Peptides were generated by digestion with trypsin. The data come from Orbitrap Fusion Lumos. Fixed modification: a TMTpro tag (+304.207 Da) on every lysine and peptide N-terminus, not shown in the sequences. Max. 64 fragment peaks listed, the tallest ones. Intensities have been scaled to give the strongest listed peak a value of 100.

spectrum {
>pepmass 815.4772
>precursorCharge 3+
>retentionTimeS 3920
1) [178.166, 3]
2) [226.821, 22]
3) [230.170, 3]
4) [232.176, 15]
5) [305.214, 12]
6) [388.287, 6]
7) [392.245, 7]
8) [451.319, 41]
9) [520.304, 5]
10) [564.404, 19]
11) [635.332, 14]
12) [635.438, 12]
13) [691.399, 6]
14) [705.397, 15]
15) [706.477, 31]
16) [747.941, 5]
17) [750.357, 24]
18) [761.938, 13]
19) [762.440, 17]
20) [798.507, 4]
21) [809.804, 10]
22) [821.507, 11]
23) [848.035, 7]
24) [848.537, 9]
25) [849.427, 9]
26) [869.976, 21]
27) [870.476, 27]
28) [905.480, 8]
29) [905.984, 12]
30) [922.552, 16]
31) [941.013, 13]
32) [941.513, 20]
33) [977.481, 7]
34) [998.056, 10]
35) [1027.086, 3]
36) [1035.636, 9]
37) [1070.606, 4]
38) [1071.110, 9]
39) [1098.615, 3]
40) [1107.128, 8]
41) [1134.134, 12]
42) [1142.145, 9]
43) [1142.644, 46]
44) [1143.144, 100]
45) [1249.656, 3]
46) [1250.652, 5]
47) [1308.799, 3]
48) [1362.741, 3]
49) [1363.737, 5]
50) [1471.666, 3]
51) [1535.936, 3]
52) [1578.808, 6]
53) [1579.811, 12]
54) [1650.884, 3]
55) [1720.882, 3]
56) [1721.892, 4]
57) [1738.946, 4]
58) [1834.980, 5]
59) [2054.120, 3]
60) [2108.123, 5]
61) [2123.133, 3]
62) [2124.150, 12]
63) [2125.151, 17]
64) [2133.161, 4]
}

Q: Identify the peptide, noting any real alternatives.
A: SQDDVQKLTDAAIK (near certain)

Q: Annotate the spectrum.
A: cleaved tag (305.214); b1 (392.245); y1 (451.319); b2 (520.304); y2 (564.404); b3 (635.332); y3 (635.438); b7++ (705.397); y4 (706.477); b4 (750.357); b8++ (761.938); b8++ isotope (762.440); y9++ (798.507); precursor-NH3+++ (809.804); y5 (821.507); y10++ (848.035); y10++ isotope (848.537); b5 (849.427); b10++ (869.976); b10++ isotope (870.476); y6 (922.552); b12++ (941.013); b12++ isotope (941.513); b6 (977.481); y13++ (1027.086); y7 (1035.636); b10 (1738.946)

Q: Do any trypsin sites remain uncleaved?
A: 1 skipped, after K7.

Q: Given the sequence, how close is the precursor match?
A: The m/z should be 815.4774 in theory, so the error is -0.3 ppm.

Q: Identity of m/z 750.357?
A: Ion b4 is the peak at m/z 750.357: the first 4 residues (SQDD), charge 1+.

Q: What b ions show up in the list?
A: b1, b2, b3, b4, b5, b6, b7, b8, b10 and b12.